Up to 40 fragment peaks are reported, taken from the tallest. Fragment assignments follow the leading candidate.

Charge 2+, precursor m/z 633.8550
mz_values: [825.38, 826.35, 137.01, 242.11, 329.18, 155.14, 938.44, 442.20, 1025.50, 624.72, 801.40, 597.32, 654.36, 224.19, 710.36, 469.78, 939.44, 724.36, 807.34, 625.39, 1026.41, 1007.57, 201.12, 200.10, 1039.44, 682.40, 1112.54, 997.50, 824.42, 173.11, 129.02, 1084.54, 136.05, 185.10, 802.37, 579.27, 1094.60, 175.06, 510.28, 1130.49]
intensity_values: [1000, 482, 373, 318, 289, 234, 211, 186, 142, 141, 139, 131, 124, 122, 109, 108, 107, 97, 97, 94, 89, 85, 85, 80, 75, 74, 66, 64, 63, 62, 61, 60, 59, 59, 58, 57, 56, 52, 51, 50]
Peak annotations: y_1 = 155.14 | y_2 = 242.11 | y_3 = 329.18 | y_4 = 442.20 | b_4 = 510.28 | b_5 = 597.32 | b_6 = 710.36 | b_7 = 825.38 | b_8 = 938.44 | b_8²⁺ = 469.78 | b_9 = 1025.50 | b_10 = 1112.54 | y_1-H2O = 137.01 | y_2-H2O = 224.19 | b_5-H2O = 579.27 | b_7-H2O = 807.34 | b_9-H2O = 1007.57 | b_10-H2O = 1094.60 | a_6 = 682.40 | a_9 = 997.50 | a_10 = 1084.54 | precursor-H2O²⁺ = 624.72 | b_7+i = 826.35 | b_8+i = 939.44 | b_9+i = 1026.41
Potential peptides:
  R(+10)TELSIDISSK(+8) (prob. 0.99)
Elemental formula: C40[13C]12H93N9[15N]6O20
Calculated monoisotopic mass: 1265.6946 Da
Precursor mass error: +0.7 ppm
Bond coverage: 7 of 10
Protein match: Septin-9 (SEPTIN9, Q9UHD8)
Residues: 107-117
Observed mass: 1265.695 Da

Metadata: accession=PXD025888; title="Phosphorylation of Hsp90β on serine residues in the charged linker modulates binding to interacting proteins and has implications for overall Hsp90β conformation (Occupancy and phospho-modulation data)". The sample derives from Homo sapiens. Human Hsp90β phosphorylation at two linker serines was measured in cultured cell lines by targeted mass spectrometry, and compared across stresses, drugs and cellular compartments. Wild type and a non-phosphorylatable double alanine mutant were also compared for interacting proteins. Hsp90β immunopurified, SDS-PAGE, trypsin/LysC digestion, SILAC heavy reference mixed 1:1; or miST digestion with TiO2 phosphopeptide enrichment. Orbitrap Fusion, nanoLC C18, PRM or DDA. The measurements were made on Orbitrap Fusion. Expect fragment mass errors of up to 0.5 m/z.